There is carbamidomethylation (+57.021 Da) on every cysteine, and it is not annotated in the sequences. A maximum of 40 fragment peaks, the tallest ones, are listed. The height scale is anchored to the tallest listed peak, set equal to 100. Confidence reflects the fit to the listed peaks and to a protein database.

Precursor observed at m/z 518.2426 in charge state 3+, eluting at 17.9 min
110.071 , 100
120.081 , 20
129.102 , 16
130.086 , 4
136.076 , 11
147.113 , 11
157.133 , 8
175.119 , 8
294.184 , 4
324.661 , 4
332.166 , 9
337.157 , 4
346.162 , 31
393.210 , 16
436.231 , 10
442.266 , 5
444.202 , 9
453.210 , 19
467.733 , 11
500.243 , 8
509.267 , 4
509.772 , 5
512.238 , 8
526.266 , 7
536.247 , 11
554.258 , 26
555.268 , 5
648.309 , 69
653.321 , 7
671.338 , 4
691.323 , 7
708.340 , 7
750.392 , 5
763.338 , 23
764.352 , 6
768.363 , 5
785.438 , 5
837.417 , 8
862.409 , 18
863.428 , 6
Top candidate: HSDTLHVDPDNFR (99%)
Mods: none; Elemental formula: C66H97N21O23; Calculated mass: 1551.7066 Da; Precursor mass error: -0.4 ppm; Bond coverage: 7 of 12; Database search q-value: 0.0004; Measured neutral mass: 1551.706 Da
Ions assigned:
110.071 immonium H
120.081 immonium F
175.119 y1
324.661 y5 2+
337.157 b6-H2O 2+
346.162 b6 2+
436.231 y3
444.202 b8-H2O 2+
453.210 b8 2+
500.243 y8 2+
512.238 p-H2O 3+
526.266 a5
536.247 b5-H2O
554.258 b5
648.309 y5
691.323 b6
708.340 y12 2+
763.338 y6
862.409 y7

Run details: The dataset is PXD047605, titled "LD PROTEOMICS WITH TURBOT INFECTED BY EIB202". Derived from Scophthalmus maximus. Experimental condition: material: liver lipid droplets; time: 48 hours post-injection; treatment: PBS injection (control). The protease here was trypsin. Fragmentation: HCD; instrument: Q Exactive HF.